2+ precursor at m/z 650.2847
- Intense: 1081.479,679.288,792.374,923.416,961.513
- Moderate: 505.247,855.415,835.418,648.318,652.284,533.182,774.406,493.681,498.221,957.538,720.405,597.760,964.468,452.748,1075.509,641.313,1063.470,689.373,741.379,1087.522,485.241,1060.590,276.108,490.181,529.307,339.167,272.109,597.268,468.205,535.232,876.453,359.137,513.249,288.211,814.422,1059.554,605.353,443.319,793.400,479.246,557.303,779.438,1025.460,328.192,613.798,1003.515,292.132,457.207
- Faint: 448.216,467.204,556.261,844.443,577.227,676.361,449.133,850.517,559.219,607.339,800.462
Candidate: SMGTMIC[Propionamide]GWDK, probability 99%
Mods: propionamide on C7 | Elemental formula: C54H86N14O17S3 | Precursor mass error: +7.0 ppm | Intensity explained: 36% | Backbone bonds with an ion: 6 of 10 | Taxon: Homo sapiens | Precursor neutral mass: 1298.555 Da | Residues whose order the peaks leave open: S1-M2, G3-T4, W9-K11
Assignments: 448.216 [y3], 505.247 [y4], 679.288 [y5], 792.374 [y6], 923.416 [y7], 1081.479 [y9], 1063.470 [y9-18], 597.760 [y10-18^2+], 359.137 [b4-18], 490.181 [b5-18], 533.182 [internal C[Propionamide]GWD]

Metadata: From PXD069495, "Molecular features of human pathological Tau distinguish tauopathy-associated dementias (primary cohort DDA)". Source organism: Homo sapiens. The sample: material: cerebral cortex; clinical group: Alzheimer disease; extract: sarkosyl-insoluble fraction. Protease for the digest: trypsin. Acquisition was done on timsTOF Pro.